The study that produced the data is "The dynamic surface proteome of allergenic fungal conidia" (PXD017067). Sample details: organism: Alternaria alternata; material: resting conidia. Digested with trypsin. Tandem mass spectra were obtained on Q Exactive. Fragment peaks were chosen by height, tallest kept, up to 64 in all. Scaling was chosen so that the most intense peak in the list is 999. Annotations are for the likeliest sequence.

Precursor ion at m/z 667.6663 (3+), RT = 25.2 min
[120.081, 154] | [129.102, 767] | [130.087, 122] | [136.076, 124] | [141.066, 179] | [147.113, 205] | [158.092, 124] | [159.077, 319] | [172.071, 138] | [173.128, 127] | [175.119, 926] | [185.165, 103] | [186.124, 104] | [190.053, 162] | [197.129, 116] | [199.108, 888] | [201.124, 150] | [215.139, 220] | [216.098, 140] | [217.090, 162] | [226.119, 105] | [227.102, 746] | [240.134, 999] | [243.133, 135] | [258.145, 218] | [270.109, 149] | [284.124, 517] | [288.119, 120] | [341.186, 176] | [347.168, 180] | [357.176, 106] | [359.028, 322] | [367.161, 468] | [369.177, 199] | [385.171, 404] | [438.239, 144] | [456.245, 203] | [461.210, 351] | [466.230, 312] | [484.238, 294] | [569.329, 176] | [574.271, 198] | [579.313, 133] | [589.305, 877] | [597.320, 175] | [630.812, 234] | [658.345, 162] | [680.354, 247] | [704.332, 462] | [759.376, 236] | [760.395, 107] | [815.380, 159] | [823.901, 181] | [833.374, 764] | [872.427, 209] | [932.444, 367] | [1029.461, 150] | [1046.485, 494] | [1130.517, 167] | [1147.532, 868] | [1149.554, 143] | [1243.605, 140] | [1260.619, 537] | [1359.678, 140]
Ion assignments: {"141.066": "b2-H2O", "158.092": "y1-NH3", "159.077": "b2", "172.071": "internal NG", "173.128": "internal TV-CO", "175.119": "y1", "197.129": "internal VP", "199.108": "internal PE-CO", "201.124": "internal TV", "215.139": "internal LT", "216.098": "internal TN", "227.102": "internal PE", "240.134": "b3-H2O", "258.145": "b3", "270.109": "internal EGT-H2O", "284.124": "internal PEG", "288.119": "internal EGT", "347.168": "y3", "385.171": "internal PEGT", "456.245": "a5", "461.210": "y4", "466.230": "b5-H2O", "484.238": "b5", "574.271": "y10++", "589.305": "y5", "597.320": "internal PEGTVL", "630.812": "y11++", "704.332": "y6", "759.376": "y14++", "823.901": "y15++", "833.374": "y7", "872.427": "y16++", "932.444": "y8", "1029.461": "y9-NH3", "1046.485": "y9", "1130.517": "y10-NH3", "1147.532": "y10", "1260.619": "y11", "1359.678": "y12"}
Proposed peptide: ASVPEGTVLTNVEDKNGDR (confidence 0.99)
Mods: none
Elemental formula: C82H137N25O33
Error: -2.0 ppm
Protein: 60S ribosomal protein (AA0117_g4521, A0A177DHW8)
Precursor neutral mass: 1999.977 Da
Cleavage: one end was not made by the enzyme
Residues the ladder does not order: A1-S2, G6-T7, G17-D18